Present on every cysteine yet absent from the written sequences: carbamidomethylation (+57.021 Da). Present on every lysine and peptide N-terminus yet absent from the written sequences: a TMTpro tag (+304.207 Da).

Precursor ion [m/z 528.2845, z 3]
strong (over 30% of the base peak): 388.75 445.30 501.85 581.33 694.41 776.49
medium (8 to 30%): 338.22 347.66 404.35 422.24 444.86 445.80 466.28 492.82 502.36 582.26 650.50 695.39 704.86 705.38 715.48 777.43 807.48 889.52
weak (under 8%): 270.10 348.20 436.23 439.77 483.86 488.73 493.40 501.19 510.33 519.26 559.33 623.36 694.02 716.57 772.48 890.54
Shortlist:
#1 GDIDAILDQYR (confidence 0.99)
Modifications: only the fixed ones | Chemical formula: C63[13C]7H112N16[15N]2O23 | Precursor mass error: -0.4 ppm | Backbone bonds with an ion: 7 of 10 | Protein match: Lysine--tRNA ligase (lysS, A0A291QD73)
Fragment ions:
445.30 b6(2+)
501.85 b7(2+)
581.33 y4
694.41 y5
776.49 b5
388.75 b5(2+)
695.39 y5+i
889.52 b6
705.38 b4
404.35 y6(2+)
582.26 y4+i
704.86 b10(2+)
347.66 y5(2+)
338.22 y2
777.43 b5+i
807.48 y6
492.82 b7-H2O(2+)
466.28 y3
890.54 b6+i
439.77 y7(2+)
559.33 b8(2+)
623.36 b9(2+)

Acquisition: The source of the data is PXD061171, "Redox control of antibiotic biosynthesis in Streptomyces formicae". The sample was prepared from Streptomyces formicae. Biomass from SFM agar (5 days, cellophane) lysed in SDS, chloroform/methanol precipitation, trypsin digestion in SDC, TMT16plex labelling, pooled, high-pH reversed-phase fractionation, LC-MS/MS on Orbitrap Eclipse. Experimental condition: material: whole-cell biomass; medium: SFM agar; time: 5 days growth. The sample was digested using trypsin. MS2 spectra: CID, acquired on Orbitrap Eclipse. Fragments were measured at unit resolution, so match them within 0.5 m/z.